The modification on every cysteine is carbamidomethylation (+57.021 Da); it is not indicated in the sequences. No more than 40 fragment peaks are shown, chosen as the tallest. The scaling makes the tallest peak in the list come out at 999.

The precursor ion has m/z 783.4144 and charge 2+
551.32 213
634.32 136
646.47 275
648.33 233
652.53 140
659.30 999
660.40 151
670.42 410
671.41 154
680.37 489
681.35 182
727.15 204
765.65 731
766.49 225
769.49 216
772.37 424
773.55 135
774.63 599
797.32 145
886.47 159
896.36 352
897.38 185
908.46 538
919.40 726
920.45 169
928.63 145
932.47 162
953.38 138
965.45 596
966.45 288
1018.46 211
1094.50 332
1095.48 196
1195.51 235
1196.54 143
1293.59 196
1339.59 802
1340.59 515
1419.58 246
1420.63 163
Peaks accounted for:
551.32	y4
680.37	y5 +E
965.45	y7 +WV
1094.50	y8 +E
1195.51	y9 +T
1339.59	y11 +GS
670.42	y11++
727.15	y12++ +I
886.47	b8
1419.58	b12
774.63	precursor-H2O++
681.35	y5 13C
966.45	y7 13C
1095.48	y8 13C
1196.54	y9 13C
1340.59	y11 13C
1420.63	b12 13C
Sequence: LIGSTEWVEQYIK (near certain)
Chemical formula: C73H112N16O22; Error: +0.3 ppm; Matched intensity: 46%; Order taken from the database: G3-S4, W7-V8, Q10-I12

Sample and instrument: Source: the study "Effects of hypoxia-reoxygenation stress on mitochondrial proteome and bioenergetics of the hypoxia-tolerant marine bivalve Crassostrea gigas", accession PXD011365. The sample was taken from Magallana gigas. Sample conditions: material: gill mitochondria; extract: phosphoprotein-enriched mitochondrial proteins. The digestion used trypsin. The fragment scans are low resolution (about ±0.5 m/z).